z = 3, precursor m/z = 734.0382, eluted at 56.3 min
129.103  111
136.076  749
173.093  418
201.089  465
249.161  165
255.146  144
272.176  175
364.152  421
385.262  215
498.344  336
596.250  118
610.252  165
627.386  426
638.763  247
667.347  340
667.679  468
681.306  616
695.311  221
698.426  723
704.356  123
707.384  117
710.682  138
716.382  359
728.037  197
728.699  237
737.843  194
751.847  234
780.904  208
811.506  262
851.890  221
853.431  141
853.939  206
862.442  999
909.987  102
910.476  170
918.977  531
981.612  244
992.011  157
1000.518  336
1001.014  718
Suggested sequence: AEYIYEPSVEGLLAELLPR with a calcium ion in place of two protons (+37.947 Da) (unlocalised)
Reliability: high, 90%
Measured neutral mass: 2199.093 Da
Interpreted peaks:
136.076,immonium Y
173.093,a2
201.089,b2
255.146,y2-17
272.176,y2
364.152,b3
385.262,y3
498.344,y4
627.386,y5
667.347,y17^3
667.679,y17^3 iso1
698.426,y6
707.384,y13-18^2
716.382,y13^2
728.037,parent-18^3
780.904,y14^2
811.506,y7
853.431,y15-18^2
853.939,y15-17^2
862.442,y15^2
909.987,y16-18^2
910.476,y16-17^2
918.977,y16^2
981.612,y9
992.011,y17-17^2
1000.518,y17^2
1001.014,y17^2 iso1

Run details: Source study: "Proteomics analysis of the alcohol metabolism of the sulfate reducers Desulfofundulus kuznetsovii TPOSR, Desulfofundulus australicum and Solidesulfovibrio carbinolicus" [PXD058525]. The sample: material: cells; genotype: wild type; treatment: electron donor: methanol; dose: 20 mM; medium: sulfate basal medium with cobalt and vitamin B12; time: mid-exponential phase. Digestion of the proteins employed trypsin. The fragmentation method was HCD, and the measurements were made on Orbitrap Exploris 480.